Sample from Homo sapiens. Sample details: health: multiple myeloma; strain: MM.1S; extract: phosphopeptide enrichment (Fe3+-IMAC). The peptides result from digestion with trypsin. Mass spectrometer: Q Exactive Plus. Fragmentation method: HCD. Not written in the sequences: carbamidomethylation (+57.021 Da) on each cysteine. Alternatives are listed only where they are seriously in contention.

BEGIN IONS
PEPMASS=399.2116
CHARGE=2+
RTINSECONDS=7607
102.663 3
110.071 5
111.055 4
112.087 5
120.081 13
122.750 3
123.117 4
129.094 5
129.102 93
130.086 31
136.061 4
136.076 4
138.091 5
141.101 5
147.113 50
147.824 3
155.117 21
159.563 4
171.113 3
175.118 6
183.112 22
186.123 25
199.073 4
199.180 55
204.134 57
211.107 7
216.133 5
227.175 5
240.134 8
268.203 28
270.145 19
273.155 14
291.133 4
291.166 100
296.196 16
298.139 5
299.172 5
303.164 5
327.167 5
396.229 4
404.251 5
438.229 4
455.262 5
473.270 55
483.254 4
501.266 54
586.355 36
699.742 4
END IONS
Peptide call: KSSGFSGK
P(correct): 99%
Modifications: none | Molecular formula: C34H56N10O12 | Error: +0.9 ppm | Backbone bonds with an ion: 6 of 7 | Source protein: Probable ATP-dependent RNA helicase DDX46 (DDX46, Q7L014) | Neutral mass: 796.409 Da
Fragment ions: 120.081: F immonium, 129.102: y1-H2O, 130.086: y1-NH3, 147.113: y1, 186.123: y2-H2O, 204.134: y2, 211.107: y4-NH3(2+), 216.133: b2, 273.155: y3-H2O, 291.166: y3, 303.164: b3, 438.229: y4